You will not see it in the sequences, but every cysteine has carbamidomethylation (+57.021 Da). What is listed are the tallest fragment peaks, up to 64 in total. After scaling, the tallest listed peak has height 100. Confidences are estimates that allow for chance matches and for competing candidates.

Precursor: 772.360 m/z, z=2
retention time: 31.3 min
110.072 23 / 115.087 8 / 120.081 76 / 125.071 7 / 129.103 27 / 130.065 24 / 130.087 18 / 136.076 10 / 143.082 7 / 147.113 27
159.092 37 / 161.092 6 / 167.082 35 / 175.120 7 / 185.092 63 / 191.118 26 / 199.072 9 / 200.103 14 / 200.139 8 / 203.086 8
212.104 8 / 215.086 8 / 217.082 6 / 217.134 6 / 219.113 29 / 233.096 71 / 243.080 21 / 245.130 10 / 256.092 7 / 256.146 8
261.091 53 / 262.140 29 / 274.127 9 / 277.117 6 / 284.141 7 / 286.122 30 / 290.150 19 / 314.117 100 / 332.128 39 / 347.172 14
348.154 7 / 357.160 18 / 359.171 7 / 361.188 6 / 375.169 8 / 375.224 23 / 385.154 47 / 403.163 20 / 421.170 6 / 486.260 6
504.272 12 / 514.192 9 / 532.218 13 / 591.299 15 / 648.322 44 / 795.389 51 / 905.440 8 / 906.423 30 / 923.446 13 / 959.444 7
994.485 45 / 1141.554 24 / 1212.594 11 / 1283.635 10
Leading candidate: EMAAFAQFGSELDK
How sure: 0.99
Modifications: none; Intensity explained: 73%; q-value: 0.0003; Protein match: ATP synthase subunit alpha (atpA, A0A0K2G725); Measured neutral mass: 1542.705 Da
Matched peaks:
110.072 23 = ? / 115.087 8 = internal AA-CO / 120.081 76 = Imm-F / 125.071 7 = ? / 129.103 27 = y1-H2O / 130.065 24 = ? / 130.087 18 = y1-NH3 / 136.076 10 = ? / 143.082 7 = internal AA / 147.113 27 = y1
159.092 37 = ? / 161.092 6 = ? / 167.082 35 = ? / 175.120 7 = ? / 185.092 63 = ? / 191.118 26 = internal AF-CO / 199.072 9 = internal SE-H2O / 200.103 14 = internal AQ / 200.139 8 = ? / 203.086 8 = internal MA
212.104 8 = ? / 215.086 8 = ? / 217.082 6 = internal SE / 217.134 6 = ? / 219.113 29 = internal AF / 233.096 71 = a2 / 243.080 21 = b2-H2O / 245.130 10 = ? / 256.092 7 = ? / 256.146 8 = ?
261.091 53 = b2 / 262.140 29 = y2 / 274.127 9 = ? / 277.117 6 = ? / 284.141 7 = ? / 286.122 30 = ? / 290.150 19 = internal AAF / 314.117 100 = b3-H2O / 332.128 39 = b3 / 347.172 14 = internal FAQ
348.154 7 = ? / 357.160 18 = ? / 359.171 7 = ? / 361.188 6 = internal AAFA / 375.169 8 = a4 / 375.224 23 = y3 / 385.154 47 = b4-H2O / 403.163 20 = b4 / 421.170 6 = internal FGSE / 486.260 6 = y4-H2O
504.272 12 = y4 / 514.192 9 = ? / 532.218 13 = b5-H2O / 591.299 15 = y5 / 648.322 44 = y6 / 795.389 51 = y7 / 905.440 8 = y8-H2O / 906.423 30 = y8-NH3 / 923.446 13 = y8 / 959.444 7 = ?
994.485 45 = y9 / 1141.554 24 = y10 / 1212.594 11 = y11 / 1283.635 10 = y12

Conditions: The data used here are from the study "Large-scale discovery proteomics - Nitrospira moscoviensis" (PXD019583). The sample originates from Nitrospira moscoviensis. Sample details: strain: M-1; genome: NZ_CP011801.1; material: cells; medium: NOB mineral salts medium with nitrite; setting: membrane bioreactor, steady state; extract: membrane protein fraction (DDM solubilised). Digestion was done with trypsin. Source instrument: Q Exactive.